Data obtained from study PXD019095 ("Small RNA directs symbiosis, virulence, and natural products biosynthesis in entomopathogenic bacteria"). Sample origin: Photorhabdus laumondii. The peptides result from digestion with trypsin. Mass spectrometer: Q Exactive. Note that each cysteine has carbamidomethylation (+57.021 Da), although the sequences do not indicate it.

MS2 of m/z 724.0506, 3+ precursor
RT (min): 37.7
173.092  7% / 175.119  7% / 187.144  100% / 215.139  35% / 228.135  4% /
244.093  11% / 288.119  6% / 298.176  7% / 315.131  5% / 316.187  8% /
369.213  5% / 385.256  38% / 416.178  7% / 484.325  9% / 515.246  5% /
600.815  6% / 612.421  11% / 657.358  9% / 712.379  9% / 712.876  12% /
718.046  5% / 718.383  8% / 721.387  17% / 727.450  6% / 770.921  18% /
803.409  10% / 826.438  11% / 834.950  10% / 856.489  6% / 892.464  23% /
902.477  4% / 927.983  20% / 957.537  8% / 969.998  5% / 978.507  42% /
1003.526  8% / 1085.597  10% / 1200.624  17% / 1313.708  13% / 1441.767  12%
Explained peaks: {"175.12": "y1", "385.26": "y3", "484.33": "y4", "612.42": "y5", "727.45": "y6", "856.49": "y7", "957.54": "y8", "1085.60": "y9", "1200.62": "y10", "600.82": "y10++", "1313.71": "y11", "657.36": "y11++", "1441.77": "y12", "721.39": "y12++", "770.92": "y13++", "834.95": "y14++", "892.46": "y15++", "927.98": "y16++", "978.51": "y17++", "215.14": "b2", "316.19": "b3", "712.88": "y12-NH3++", "826.44": "y14-NH3++", "970.00": "y17-NH3++", "298.18": "b3-H2O", "369.21": "b4-H2O", "187.14": "a2", "718.05": "precursor-H2O+++", "718.38": "precursor-NH3+++", "173.09": "int TA", "228.14": "int QV", "244.09": "int DQ", "288.12": "int TAD", "315.13": "int ADQ", "416.18": "int TADQ"}
Assignment: TLTADQVQLDQTEDKVPLR
Chance of being right: 99%
Lower-ranked matches: n/a
Modifications: none; Theoretical neutral mass: 2169.1277 Da; Intensity explained: 93%; Organism: Photorhabdus laumondii; Measured neutral mass: 2169.130 Da; Stretches of unproven order: T1-L2, P17-L18